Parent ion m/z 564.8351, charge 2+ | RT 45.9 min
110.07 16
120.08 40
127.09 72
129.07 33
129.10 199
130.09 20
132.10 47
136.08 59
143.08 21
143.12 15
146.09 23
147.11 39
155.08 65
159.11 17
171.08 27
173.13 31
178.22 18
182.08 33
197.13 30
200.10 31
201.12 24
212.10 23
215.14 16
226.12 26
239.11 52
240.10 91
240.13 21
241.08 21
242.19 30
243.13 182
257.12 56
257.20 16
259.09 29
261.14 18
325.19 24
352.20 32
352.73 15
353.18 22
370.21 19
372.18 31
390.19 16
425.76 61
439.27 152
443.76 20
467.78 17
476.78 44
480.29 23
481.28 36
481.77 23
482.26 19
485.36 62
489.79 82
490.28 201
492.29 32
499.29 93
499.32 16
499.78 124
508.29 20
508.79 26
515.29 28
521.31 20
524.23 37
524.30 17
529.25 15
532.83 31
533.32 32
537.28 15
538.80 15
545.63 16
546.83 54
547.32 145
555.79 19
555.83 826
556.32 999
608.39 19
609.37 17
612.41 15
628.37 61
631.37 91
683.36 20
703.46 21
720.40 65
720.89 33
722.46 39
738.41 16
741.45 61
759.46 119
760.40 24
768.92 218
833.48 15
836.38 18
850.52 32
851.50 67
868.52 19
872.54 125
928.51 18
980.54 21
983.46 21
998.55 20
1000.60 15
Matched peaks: y1+ = 132.10 | y2+ = 261.14 | y3+ = 390.19 | y5+ = 631.37 | y6+ = 759.46 | y7+ = 872.54 | y8+ = 1000.60 | b2+ = 257.12 | b3+ = 370.21 | b7+ = 868.52 | b8++ = 499.29 | y2-H2O+ = 243.13 | y3-H2O+ = 372.18 | y6-H2O+ = 741.45 | y8-NH3++ = 492.29 | b2-H2O+ = 239.11 | b2-NH3+ = 240.10 | b3-H2O+ = 352.20 | b3-NH3+ = 353.18 | b4-H2O+ = 480.29 | b4-NH3+ = 481.28 | b5-H2O+ = 608.39 | b5-NH3+ = 609.37 | b6-NH3+ = 722.46 | b7-H2O+ = 850.52 | b7-NH3+ = 851.50 | b7-H2O++ = 425.76 | b8-NH3+ = 980.54 | b8-H2O++ = 490.28 | p-H2O++ = 555.83 | p-NH3++ = 556.32 | EE-H2O internal = 241.08 | LK internal = 242.19 | KK internal = 257.20 | EE internal = 259.09 | KKLE internal = 499.32
Candidate: QQLKKLEEL
Match confidence: weak
Other possibilities: QQIKKLEEL (weak)
Neutral mass: 1127.656 Da

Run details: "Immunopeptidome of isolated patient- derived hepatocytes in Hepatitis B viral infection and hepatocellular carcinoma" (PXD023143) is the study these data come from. The biological source of the sample is Homo sapiens. Sample details: extract: HLA-I bound peptides (immunoprecipitation). Protease: none. Fragmentation was carried out by HCD, with Orbitrap Fusion Lumos as the instrument.